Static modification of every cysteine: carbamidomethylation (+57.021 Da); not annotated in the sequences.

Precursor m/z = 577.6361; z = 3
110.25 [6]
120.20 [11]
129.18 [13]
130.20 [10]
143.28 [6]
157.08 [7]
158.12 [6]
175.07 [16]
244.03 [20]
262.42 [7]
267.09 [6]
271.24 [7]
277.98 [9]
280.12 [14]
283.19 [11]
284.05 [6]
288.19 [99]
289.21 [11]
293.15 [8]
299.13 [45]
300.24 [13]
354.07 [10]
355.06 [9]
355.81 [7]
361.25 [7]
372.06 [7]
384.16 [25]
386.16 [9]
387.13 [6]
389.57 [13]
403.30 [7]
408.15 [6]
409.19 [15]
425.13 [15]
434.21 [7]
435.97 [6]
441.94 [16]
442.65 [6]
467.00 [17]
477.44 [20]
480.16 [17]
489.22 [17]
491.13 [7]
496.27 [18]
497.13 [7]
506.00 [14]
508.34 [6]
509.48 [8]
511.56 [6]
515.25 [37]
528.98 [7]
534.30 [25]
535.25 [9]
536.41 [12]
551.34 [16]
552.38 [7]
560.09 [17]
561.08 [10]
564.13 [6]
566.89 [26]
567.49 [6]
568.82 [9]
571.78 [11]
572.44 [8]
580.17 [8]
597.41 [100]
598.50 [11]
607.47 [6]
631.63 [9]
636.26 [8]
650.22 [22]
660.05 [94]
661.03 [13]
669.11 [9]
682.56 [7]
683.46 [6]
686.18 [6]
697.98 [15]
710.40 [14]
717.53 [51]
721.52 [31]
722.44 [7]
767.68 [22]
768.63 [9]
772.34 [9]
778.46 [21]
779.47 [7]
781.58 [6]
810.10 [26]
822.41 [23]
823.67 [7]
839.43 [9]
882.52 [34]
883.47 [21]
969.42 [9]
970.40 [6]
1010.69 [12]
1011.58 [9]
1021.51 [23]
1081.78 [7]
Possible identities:
* AAHEAVAAGADGITAHLR | confident
PTMs: none; Chemical formula: C73H119N25O24; Precursor mass error: +0.3 ppm; Explained intensity: 48%; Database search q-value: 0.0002; Protein match: Pyridoxine 5'-phosphate synthase (pdxJ, A0A2N9AS72); Residues: 30-47; Species: Methylorubrum extorquens; Measured neutral mass: 1729.886 Da; Order not fixed by the main ion series: V6-A7, A15-H16
Peaks accounted for: 175.07 [y1 +R], 288.19 [y2 +L], 496.27 [y4 +AH], 597.41 [y5 +T], 299.13 [y5^2], 710.40 [y6 +I], 767.68 [y7 +G], 882.52 [y8 +D], 477.44 [y9^2 +A], 1010.69 [y10 +G], 506.00 [y10^2], 1081.78 [y11 +A], 143.28 [b2 +AA], 280.12 [b3 +H], 409.19 [b4 +E], 480.16 [b5 +A], 650.22 [b7 +VA], 721.52 [b8 +A], 778.46 [b9 +G], 1021.51 [b12 +ADG], 511.56 [b12^2], 271.24 [y2-NH3], 717.53 [y15-H2O^2], 425.13 [y3 or b10^2], 441.94 [y8^2 or y14^3], 571.78 [p-H2O^3], 110.25 [imm. H], 497.13 [y4 M+1], 598.50 [y5 M+1], 768.63 [y7 M+1], 779.47 [b9 M+1], 883.47 [y8 M+1], 1011.58 [y10 M+1]

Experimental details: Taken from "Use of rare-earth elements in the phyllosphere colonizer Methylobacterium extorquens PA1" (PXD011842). Source organism: Methylorubrum extorquens PA1. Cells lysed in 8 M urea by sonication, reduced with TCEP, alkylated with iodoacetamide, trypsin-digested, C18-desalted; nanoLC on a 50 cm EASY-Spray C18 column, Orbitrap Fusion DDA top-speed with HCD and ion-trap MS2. Sample conditions: strain: PA1; material: bacterial cells. Cleavage enzyme: trypsin. Recorded with HCD fragmentation (instrument: Orbitrap Fusion). MS2 resolution: low (0.5 m/z tolerance).